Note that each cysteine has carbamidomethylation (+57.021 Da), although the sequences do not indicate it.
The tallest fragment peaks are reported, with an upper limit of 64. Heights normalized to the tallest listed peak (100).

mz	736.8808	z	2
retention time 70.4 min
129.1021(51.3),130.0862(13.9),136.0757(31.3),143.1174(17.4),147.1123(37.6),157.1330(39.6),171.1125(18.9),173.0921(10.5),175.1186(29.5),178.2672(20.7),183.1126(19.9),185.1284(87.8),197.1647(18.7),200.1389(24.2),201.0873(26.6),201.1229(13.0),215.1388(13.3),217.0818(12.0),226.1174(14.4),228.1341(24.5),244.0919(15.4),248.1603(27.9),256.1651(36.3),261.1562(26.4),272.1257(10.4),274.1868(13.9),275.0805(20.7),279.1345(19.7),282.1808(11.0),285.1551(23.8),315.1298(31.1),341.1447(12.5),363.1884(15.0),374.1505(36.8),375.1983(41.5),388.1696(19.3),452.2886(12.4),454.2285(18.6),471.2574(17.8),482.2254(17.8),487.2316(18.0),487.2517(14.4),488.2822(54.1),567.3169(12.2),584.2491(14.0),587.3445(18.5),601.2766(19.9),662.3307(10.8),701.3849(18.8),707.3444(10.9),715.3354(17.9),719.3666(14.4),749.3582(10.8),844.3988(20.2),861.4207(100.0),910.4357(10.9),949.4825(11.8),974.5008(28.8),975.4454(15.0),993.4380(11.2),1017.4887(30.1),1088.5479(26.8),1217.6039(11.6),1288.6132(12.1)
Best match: LAAENICNVLNNK - high
PTMs: only the fixed ones; Theoretical neutral mass: 1471.7453 Da; Mass error: +1.2 ppm; Explained intensity: 60%; Neutral mass: 1471.747 Da
Matched peaks: 129.1021 y1-H2O; 130.0862 y1-NH3; 147.1123 y1; 157.1330 a2; 173.0921 int. AE-CO; 185.1284 b2; 200.1389 int. NI-CO; 201.0873 int. AE; 228.1341 int. NI; 244.0919 int. EN; 256.1651 b3; 261.1562 y2; 272.1257 int. AAE; 275.0805 int. CN; 315.1298 int. AEN; 374.1505 int. CNV; 375.1983 y3; 471.2574 y4-NH3; 482.2254 b5-NH3; 487.2316 int. ICNV; 488.2822 y4; 587.3445 y5; 701.3849 y6; 844.3988 y7-NH3; 861.4207 y7; 974.5008 y8; 1088.5479 y9; 1217.6039 y10; 1288.6132 y11

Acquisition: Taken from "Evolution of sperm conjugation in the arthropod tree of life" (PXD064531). Sample conditions: organism: Cuerna striata; material: spermatostyles (pooled from several males); extract: SDS-PAGE gel slice, in-gel tryptic digest; fraction: gel slice 4. The proteins underwent trypsin digestion. Instrument of acquisition: Orbitrap Fusion Lumos.